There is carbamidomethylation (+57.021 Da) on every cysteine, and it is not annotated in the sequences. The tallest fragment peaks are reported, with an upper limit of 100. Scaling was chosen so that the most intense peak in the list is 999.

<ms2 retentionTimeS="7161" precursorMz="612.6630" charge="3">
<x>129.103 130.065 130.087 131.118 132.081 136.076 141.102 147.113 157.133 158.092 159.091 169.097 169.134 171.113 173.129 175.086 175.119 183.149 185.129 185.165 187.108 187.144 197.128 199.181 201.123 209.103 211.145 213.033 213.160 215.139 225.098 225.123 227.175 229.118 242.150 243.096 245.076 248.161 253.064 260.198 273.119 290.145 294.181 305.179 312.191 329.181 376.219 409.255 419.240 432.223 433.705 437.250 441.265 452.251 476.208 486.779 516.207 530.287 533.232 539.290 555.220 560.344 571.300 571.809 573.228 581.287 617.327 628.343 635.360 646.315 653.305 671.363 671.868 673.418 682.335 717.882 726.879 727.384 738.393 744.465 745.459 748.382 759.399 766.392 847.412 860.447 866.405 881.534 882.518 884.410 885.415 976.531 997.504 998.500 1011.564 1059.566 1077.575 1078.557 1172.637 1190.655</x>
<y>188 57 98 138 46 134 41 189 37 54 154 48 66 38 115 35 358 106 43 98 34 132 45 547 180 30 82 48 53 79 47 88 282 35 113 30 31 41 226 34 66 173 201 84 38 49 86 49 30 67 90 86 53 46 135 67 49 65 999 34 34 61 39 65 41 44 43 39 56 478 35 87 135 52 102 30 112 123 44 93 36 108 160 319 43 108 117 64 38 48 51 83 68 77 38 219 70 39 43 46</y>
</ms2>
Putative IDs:
  IVSHPTMPLTLIGGEDR (secure, 99%)
Theoretical neutral mass: 1834.9611 Da
Backbone bonds with an ion: 11 of 16
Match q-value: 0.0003
Taxon: Caenorhabditis elegans
Order not fixed by the main ion series: I1-V2, S3-H4, P5-M7, G14-E15
Ions assigned: {"y5": 533.232, "int LI-CO": 199.181, "y6": 646.315, "y1": 175.119, "b7": 766.392, "int LI": 227.175, "b10-H2O": 1059.566, "int PLT-H2O": 294.181, "y2": 290.145, "y7": 759.399, "y4": 476.208, "int LT-CO": 187.144, "b7-H2O": 748.382, "y8": 860.447, "int PL-CO": 183.149, "a2": 185.165, "b4": 437.250, "b9": 976.531, "int PL": 211.145, "int LT": 215.139, "b10": 1077.575, "b8²⁺": 432.223, "y2-NH3": 273.119, "b10-H2O²⁺": 530.287, "y1-NH3": 158.092, "b2": 213.160, "y5-NH3": 516.207, "a4": 409.255, "int VS-H2O": 169.097, "int SH": 225.098, "b11": 1190.655, "int LT-H2O": 197.128, "a7": 738.393, "b11-H2O": 1172.637, "int PLT": 312.191, "int IG": 171.113, "int VS": 187.108, "b10²⁺": 539.290, "int ED": 245.076, "b4-H2O": 419.240}

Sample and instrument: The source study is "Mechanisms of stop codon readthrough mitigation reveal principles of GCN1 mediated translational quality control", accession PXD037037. The study covers Caenorhabditis elegans and Homo sapiens. The sample was digested using trypsin. Setup: Q Exactive HF, HCD.